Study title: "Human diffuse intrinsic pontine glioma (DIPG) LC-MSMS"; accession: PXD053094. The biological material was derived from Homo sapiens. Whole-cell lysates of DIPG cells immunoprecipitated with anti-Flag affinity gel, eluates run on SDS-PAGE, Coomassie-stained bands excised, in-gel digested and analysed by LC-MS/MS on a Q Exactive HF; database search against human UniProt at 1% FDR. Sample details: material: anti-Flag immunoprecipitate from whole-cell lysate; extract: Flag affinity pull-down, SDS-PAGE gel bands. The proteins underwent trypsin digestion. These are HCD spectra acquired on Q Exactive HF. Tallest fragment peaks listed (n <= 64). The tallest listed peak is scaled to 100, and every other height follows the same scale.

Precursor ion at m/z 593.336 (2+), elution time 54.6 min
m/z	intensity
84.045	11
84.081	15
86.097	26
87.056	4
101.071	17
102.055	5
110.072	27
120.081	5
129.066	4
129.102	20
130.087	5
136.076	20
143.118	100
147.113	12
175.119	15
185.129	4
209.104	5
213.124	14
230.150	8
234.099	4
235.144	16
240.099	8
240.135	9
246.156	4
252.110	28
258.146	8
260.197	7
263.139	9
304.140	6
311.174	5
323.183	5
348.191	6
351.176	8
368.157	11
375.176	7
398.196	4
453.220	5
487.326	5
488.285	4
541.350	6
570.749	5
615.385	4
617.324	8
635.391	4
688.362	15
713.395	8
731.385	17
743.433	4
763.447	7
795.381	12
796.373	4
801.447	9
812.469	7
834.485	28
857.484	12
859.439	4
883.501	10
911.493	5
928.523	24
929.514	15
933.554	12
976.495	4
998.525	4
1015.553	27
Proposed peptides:
1. (+57.02)-LSANQQNILK 80%
2. none of these 20%
Observed mass: 1184.657 Da
Fragment matches:
m/z 143.118: a1
m/z 1015.553: y9
m/z 86.097: L/I immonium
m/z 928.523: y8
m/z 129.102: y1-H2O
m/z 101.071: Q immonium
m/z 84.081: K-NH3 immonium
m/z 147.113: y1
m/z 795.381: b7-H2O
m/z 857.484: y7
m/z 84.045: Q-NH3 immonium
m/z 240.135: b2-H2O
m/z 258.146: b2
m/z 230.150: a2
m/z 260.197: y2
m/z 487.326: y4
m/z 130.087: y1-NH3
m/z 911.493: y8-NH3
m/z 311.174: b3-H2O
m/z 615.385: y5
m/z 998.525: y9-NH3
m/z 743.433: y6
m/z 87.056: N immonium